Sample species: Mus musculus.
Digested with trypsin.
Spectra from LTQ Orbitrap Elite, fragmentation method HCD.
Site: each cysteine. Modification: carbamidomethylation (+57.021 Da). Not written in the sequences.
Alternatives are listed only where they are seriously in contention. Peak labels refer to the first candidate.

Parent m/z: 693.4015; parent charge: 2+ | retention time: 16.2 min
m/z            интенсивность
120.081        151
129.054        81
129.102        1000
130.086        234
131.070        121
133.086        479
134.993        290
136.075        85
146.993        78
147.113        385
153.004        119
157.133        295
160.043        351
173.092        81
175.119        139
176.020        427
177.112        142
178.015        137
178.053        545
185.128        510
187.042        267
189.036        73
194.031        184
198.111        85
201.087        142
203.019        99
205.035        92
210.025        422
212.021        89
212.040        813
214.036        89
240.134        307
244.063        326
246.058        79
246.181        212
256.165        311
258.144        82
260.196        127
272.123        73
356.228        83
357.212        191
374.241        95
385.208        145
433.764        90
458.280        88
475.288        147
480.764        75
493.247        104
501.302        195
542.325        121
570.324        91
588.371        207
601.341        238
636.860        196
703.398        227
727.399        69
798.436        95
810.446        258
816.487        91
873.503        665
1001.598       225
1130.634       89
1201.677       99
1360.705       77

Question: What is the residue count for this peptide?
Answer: Length: 13 residues.

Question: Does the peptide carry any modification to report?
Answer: No, there is none to report.

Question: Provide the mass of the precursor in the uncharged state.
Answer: Mass (neutral) 1384.788 Da, computed as (m/z − 1.00728) × 2.

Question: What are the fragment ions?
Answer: y1 147.11; y2 246.18; y3 374.24; y4 475.29; y5 588.37; y6 703.40; y7 816.49; y8 873.50; y9 1001.60; y9++ 501.30; y10 1130.63; y11 1201.68; y11++ 601.34; y12++ 636.86; b2 185.13; b3 256.17; b4 385.21; b6 570.32; b8 798.44; y1-H2O 129.10; y1-NH3 130.09; y3-H2O 356.23; y3-NH3 357.21; a2 157.13; a6 542.33; int AAE 272.12

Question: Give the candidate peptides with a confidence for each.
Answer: LAAEKGIDLTQVK
Confidence: 0.99

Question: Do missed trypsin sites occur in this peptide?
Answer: 1 in total, after K5.